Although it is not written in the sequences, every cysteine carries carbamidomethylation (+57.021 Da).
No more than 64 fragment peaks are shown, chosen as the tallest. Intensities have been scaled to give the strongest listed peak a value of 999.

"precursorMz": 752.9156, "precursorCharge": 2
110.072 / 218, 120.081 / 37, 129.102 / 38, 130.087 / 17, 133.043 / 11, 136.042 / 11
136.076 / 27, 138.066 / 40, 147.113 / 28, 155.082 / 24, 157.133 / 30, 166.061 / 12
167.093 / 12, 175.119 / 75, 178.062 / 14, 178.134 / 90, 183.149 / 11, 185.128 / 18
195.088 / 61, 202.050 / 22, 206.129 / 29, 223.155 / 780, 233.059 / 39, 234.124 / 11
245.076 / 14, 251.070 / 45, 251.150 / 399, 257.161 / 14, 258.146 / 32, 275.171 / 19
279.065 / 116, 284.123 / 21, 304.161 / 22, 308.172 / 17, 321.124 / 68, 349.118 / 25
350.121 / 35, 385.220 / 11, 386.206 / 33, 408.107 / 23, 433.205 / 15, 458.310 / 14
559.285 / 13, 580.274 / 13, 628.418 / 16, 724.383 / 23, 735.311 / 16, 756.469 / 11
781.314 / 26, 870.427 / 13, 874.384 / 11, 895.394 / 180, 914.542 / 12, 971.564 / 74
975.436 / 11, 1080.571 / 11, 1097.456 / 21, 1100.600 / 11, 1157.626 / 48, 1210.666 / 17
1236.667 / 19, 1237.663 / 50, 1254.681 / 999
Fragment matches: 175.119 y1 +R, 458.310 y4 +GLL, 628.418 y6 +GL, 756.469 y7 +Q, 914.542 y9 +GT, 971.564 y10 +G, 1100.600 y11 +E, 1157.626 y12 +G, 1254.681 y13 +P, 251.150 b2 +HI, 1236.667 y13-H2O, 1237.663 y13-NH3, 223.155 a2, 155.082 int. PG, 284.123 int. PGE, 110.072 imm. H
Proposed peptides:
#1 HIPGEGGTQGLGLLR [secure]
Modified residues: none
Molecular formula: C65H109N21O20
Monoisotopic mass: 1503.8158 Da
Error: +0.6 ppm
Bonds covered: 9 of 14

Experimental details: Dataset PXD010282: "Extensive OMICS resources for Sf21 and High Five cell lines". The study's record names Spodoptera frugiperda and Trichoplusia ni. Sample details: strain: Sf21; material: cells; extract: tryptic peptides, high pH reversed-phase prefractionated; method: MaxQuant Andromeda peak list, HCD FTMS. Peptides were produced with trypsin as the protease. Processing: isotope clusters collapsed and converted to charge 1; other peaks left as measured.